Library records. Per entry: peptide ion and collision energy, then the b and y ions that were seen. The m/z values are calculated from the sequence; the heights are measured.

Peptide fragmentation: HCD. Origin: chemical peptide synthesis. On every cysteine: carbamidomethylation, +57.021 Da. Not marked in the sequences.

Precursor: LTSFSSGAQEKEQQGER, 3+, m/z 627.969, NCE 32
175.119 / 5 "y1"
215.139 / 24 "b2"
302.171 / 1 "b3"
361.183 / 6 "y3"
437.723 / 2 "y7^2"
489.242 / 6 "y4"
502.244 / 1 "y8^2"
566.273 / 3 "y9^2"
601.792 / 7 "y10^2"
617.300 / 9 "y5"
630.302 / 21 "y11^2"
673.818 / 31 "y12^2"
717.334 / 63 "y13^2"
746.343 / 14 "y6"
790.869 / 31 "y14^2"
834.385 / 100 "y15^2"
874.438 / 11 "y7"
884.908 / 31 "y16^2"
1003.480 / 9 "y8"
1131.539 / 6 "y9"
1202.576 / 3 "y10"
1259.597 / 5 "y11"
1346.630 / 3 "y12"
1433.661 / 3 "y13"

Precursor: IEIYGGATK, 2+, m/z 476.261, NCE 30
147.113 / 20 "y1"
243.134 / 81 "b2"
248.160 / 10 "y2"
298.656 / 3 "y6^2"
319.198 / 4 "y3"
355.198 / 3 "y7^2"
356.218 / 6 "b3"
376.219 / 6 "y4"
433.241 / 30 "y5"
596.304 / 61 "y6"
709.388 / 100 "y7"
838.430 / 46 "y8"

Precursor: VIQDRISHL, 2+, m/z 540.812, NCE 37
132.102 / 23 "y1"
213.160 / 26 "b2"
269.161 / 24 "y2"
356.193 / 8 "y3"
434.735 / 13 "y7^2"
491.277 / 22 "y8^2"
612.346 / 15 "b5"
625.378 / 13 "y5"
740.405 / 18 "y6"
812.462 / 35 "b7"
868.464 / 100 "y7"
981.548 / 27 "y8"

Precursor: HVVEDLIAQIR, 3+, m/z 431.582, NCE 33
175.119 / 20 "y1"
208.634 / 1 "y3^2"
237.135 / 28 "b2"
244.153 / 2 "y4^2"
288.203 / 12 "y2"
300.695 / 1 "y5^2"
336.203 / 9 "b3"
416.262 / 19 "y3"
465.246 / 7 "b4"
487.299 / 100 "y4"
580.273 / 43 "b5"
600.383 / 22 "y5"
693.357 / 27 "b6"
713.467 / 1 "y6"
806.441 / 1 "b7"

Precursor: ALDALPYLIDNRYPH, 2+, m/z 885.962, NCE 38
156.077 / 10 "y1"
185.128 / 25 "b2"
253.130 / 14 "y2"
300.155 / 100 "b3"
371.193 / 30 "b4"
416.193 / 2 "y3"
457.728 / 1 "y7^2"
484.277 / 1 "b5"
514.270 / 2 "y8^2"
572.294 / 3 "y4"
595.801 / 2 "y9^2"
644.328 / 3 "y10^2"
686.337 / 34 "y5"
744.393 / 1 "b7"
801.364 / 9 "y6"
914.448 / 10 "y7"
1027.532 / 9 "y8"
1190.595 / 5 "y9"
1287.648 / 41 "y10"
1355.732 / 1 "b12"
1400.732 / 2 "y11"
1471.769 / 1 "y12"
1586.796 / 1 "y13"

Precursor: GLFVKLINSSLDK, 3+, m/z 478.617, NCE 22
147.113 / 1 "y1"
171.113 / 12 "b2"
262.140 / 1 "y2"
275.148 / 1 "y5^2"
318.181 / 2 "b3"
332.169 / 1 "y6^2"
375.224 / 1 "y3"
388.711 / 1 "y7^2"
417.250 / 1 "b4"
445.253 / 1 "y8^2"
462.256 / 1 "y4"
509.301 / 11 "y9^2"
545.345 / 1 "b5"
549.288 / 4 "y5"
558.835 / 19 "y10^2"
632.369 / 100 "y11^2"
658.429 / 2 "b6"
663.331 / 6 "y6"
771.513 / 1 "b7"
776.415 / 2 "y7"
885.556 / 1 "b8"
889.499 / 3 "y8"
1017.594 / 1 "y9"

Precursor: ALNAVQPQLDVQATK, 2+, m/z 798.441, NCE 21
147.113 / 2 "y1"
185.128 / 2 "b2"
248.160 / 3 "y2"
299.171 / 9 "b3"
319.198 / 4 "y3"
370.208 / 28 "b4"
447.256 / 5 "y4"
469.277 / 42 "b5"
500.277 / 1 "y9^2"
546.325 / 2 "y5"
564.306 / 4 "y10^2"
597.336 / 38 "b6"
613.841 / 1 "y11^2"
649.359 / 1 "y12^2"
661.352 / 4 "y6"
694.388 / 1 "b7"
706.381 / 9 "y13^2"
762.923 / 1 "y14^2"
774.436 / 2 "y7"
822.447 / 1 "b8"
902.494 / 1 "y8"
935.531 / 2 "b9"
999.547 / 100 "y9"
1050.558 / 1 "b10"
1127.605 / 43 "y10"
1149.626 / 2 "b11"
1226.674 / 12 "y11"
1277.685 / 2 "b12"
1297.711 / 3 "y12"
1348.722 / 2 "b13"
1411.754 / 1 "y13"
1449.770 / 1 "b14"

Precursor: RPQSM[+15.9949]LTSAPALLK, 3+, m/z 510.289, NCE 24
147.113 / 6 "y1"
187.144 / 2 "y3^2"
191.614 / 1 "b3^2"
235.130 / 1 "b4^2"
254.161 / 8 "b2"
260.197 / 4 "y2"
271.189 / 15 "y5^2"
306.708 / 2 "y6^2"
308.647 / 20 "b5^2"
350.224 / 2 "y7^2"
365.189 / 19 "b6^2"
373.281 / 2 "y3"
382.220 / 7 "b3"
400.747 / 9 "y8^2"
415.713 / 74 "b7^2"
444.318 / 1 "y4"
457.289 / 1 "y9^2"
459.229 / 4 "b8^2"
469.252 / 7 "b4"
494.748 / 5 "b9^2"
530.807 / 1 "y10^2"
541.371 / 52 "y5"
543.274 / 1 "b10^2"
574.323 / 1 "y11^2"
578.793 / 1 "b11^2"
612.408 / 22 "y6"
616.287 / 54 "b5"
635.335 / 1 "b12^2"
638.352 / 1 "y12^2"
686.879 / 1 "y13^2"
699.440 / 100 "y7"
729.371 / 29 "b6"
800.488 / 37 "y8"
830.419 / 6 "b7"
913.572 / 7 "y9"
917.451 / 3 "b8"
988.488 / 2 "b9"
1156.578 / 1 "b11"

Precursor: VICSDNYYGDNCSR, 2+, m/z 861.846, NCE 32
175.119 / 8 "y1"
213.160 / 24 "b2"
262.151 / 8 "y2"
373.190 / 16 "b3"
422.182 / 9 "y3"
460.222 / 1 "b4"
536.225 / 48 "y4"
575.249 / 4 "b5"
651.252 / 12 "y5"
689.292 / 2 "b6"
708.273 / 91 "y6"
755.770 / 3 "y12^2"
812.312 / 1 "y13^2"
852.356 / 5 "b7"
871.336 / 100 "y7"
1034.400 / 34 "y8"
1148.443 / 33 "y9"
1263.469 / 21 "y10"
1350.501 / 44 "y11"
1510.532 / 39 "y12"
1623.616 / 1 "y13"